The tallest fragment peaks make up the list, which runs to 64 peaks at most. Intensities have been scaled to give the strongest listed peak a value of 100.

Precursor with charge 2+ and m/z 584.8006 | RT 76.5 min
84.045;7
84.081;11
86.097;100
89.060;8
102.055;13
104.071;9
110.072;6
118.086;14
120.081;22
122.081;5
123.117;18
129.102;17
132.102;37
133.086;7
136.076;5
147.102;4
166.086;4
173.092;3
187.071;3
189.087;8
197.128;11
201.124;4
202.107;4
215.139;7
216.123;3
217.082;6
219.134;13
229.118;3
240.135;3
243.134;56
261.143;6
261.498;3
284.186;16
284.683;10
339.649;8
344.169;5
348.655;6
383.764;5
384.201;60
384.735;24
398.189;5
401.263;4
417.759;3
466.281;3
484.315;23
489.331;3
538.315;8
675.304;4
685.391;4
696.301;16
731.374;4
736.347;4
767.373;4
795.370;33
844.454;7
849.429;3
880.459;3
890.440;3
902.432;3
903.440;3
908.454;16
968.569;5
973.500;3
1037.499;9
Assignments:
* 132.102 = y1 +L
* 261.143 = y2 +E
* 696.301 = b6
* 348.655 = b6^2
* 795.370 = b7 +V
* 398.189 = b7^2
* 908.454 = b8 +L
* 1037.499 = b9 +E
* 243.134 = y2-H2O
* 240.135 = b2-H2O
* 339.649 = b6-H2O^2
* 731.374 = b7-CH4SO
* 844.454 = b8-CH4SO
* 890.440 = b8-H2O
* 973.500 = b9-CH4SO
* 767.373 = a7
* 880.459 = a8
* 84.045 = E-H2O immonium
* 84.081 = K-NH3 immonium
* 86.097 = L/I immonium
* 102.055 = E immonium
* 120.081 = F immonium
Proposed sequence: KEFGSM(+15.99)VLEL (probable)
Formula: C52H85N11O17S
Calculated monoisotopic mass: 1167.5846 Da
Precursor error: +1.8 ppm
Explained intensity: 51%
Bonds covered: 4 of 9
Precursor neutral mass: 1167.587 Da

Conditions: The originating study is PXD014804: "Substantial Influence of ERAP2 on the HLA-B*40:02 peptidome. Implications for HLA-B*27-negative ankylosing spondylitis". The sample was obtained from Homo sapiens. Sample conditions: strain: HMy2.C1R transfected with HLA-B*40:02; material: B lymphoblastoid cells; extract: HLA class I-bound peptides (W6/32 immunoaffinity, acid elution). Which protease was used? None; the peptides were measured undigested. Tandem mass spectra were obtained on Q Exactive by means of HCD fragmentation.